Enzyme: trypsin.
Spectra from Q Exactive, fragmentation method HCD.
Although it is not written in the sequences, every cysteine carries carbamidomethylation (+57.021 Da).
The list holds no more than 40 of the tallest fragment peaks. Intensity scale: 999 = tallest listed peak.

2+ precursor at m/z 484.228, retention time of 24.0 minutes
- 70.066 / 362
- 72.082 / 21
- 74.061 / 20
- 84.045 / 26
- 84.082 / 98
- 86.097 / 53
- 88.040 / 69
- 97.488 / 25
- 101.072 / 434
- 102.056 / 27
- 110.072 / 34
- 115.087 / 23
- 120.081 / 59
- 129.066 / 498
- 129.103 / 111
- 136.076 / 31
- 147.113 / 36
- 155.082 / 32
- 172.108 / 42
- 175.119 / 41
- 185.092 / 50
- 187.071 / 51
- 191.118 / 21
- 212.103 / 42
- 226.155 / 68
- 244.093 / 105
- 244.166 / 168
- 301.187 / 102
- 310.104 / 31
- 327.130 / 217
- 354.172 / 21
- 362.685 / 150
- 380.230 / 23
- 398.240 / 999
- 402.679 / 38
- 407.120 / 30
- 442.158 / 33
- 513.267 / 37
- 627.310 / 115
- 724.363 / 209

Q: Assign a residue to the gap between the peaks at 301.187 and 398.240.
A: It works out to 97.053, which fits proline (P) (residue mass 97.053).

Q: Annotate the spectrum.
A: 147.113 y1, 244.166 y2, 301.187 y3, 398.240 y4, 513.267 y5, 627.310 y6, 724.363 y7, 362.685 y7²⁺, 129.066 b2, 244.093 b3, 129.103 y1-H2O, 226.155 y2-H2O, 380.230 y4-H2O, 354.172 y7-NH3²⁺, 101.072 a2, 155.082 PG internal, 187.071 AD internal, 212.103 PN internal, 327.130 DPN internal, 442.158 DPND internal, 70.066 Imm-P, 84.082 Imm-K-NH3, 88.040 Imm-D

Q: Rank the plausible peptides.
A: GADPNDPGPK (confidence 0.99)